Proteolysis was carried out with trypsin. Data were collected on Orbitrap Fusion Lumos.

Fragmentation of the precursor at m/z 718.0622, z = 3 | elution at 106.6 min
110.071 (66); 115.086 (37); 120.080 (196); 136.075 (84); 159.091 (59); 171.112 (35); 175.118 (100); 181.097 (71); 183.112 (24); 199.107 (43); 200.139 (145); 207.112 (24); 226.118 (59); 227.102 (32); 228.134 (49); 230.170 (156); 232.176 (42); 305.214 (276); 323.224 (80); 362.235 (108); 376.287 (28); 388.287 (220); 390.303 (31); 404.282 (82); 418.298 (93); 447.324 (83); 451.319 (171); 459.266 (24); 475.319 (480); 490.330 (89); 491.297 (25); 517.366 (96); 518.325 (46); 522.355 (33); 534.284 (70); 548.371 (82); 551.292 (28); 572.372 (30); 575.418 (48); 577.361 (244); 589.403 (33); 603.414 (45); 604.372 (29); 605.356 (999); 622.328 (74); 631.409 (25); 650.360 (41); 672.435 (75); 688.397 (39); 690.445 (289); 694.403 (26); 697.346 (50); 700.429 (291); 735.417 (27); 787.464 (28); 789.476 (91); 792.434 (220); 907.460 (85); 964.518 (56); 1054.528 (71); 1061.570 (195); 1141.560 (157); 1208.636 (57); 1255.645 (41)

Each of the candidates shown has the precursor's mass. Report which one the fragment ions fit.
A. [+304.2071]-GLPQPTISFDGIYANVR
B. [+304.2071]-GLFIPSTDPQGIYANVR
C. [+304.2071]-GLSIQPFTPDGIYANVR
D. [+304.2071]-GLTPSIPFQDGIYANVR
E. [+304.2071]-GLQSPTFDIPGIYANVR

It is A, [+304.2071]-GLPQPTISFDGIYANVR.

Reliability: firm, 99%
Peak annotations:
ion	m/z
imm(F)	120.080
imm(Y)	136.075
y1	175.118
intact tag	305.214
b1	362.235
a2	447.324
y4	459.266
b2	475.319
b3	572.372
y5	622.328
a4	672.435
b4	700.429
y6	735.417
y7	792.434
y8	907.460
y9	1054.528
y10	1141.560